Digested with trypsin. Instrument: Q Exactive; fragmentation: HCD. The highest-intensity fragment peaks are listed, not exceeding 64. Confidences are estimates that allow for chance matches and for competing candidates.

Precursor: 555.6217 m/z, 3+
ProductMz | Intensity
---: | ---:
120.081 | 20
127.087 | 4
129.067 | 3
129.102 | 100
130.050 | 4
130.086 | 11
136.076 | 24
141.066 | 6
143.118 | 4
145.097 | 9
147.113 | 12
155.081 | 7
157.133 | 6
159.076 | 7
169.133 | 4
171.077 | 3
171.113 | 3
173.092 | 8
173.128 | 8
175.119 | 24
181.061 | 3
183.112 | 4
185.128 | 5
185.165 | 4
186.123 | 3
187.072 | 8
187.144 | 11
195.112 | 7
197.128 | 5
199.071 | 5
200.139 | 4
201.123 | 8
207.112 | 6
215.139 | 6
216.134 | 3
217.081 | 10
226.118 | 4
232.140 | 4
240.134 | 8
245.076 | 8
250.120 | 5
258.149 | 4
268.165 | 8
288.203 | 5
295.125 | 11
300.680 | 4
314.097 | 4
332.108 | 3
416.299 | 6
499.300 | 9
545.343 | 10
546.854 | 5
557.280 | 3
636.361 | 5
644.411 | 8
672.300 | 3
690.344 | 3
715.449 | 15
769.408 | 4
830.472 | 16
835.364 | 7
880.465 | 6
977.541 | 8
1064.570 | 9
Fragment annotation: 175.119 -> y1; 288.203 -> y2; 416.299 -> y3; 545.343 -> y4; 644.411 -> y5; 715.449 -> y6; 830.472 -> y7; 977.541 -> y8; 1064.570 -> y9; 690.344 -> y12^2; 173.092 -> b2; 200.139 -> y3-17^2; 155.081 -> b2-18; 268.165 -> b3-18; 145.097 -> a2; 314.097 -> int(DES-18); 332.108 -> int(DES); 120.081 -> immonium F
Possible identities:
  ATLADESFDAVEKIR (confident)
PTMs: none | Calculated monoisotopic mass: 1663.8417 Da | Intensity explained: 31% | Backbone bonds with an ion: 11 of 14 | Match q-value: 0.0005 | Measured neutral mass: 1663.843 Da | Stretches of unproven order: A1-T2, A4-E6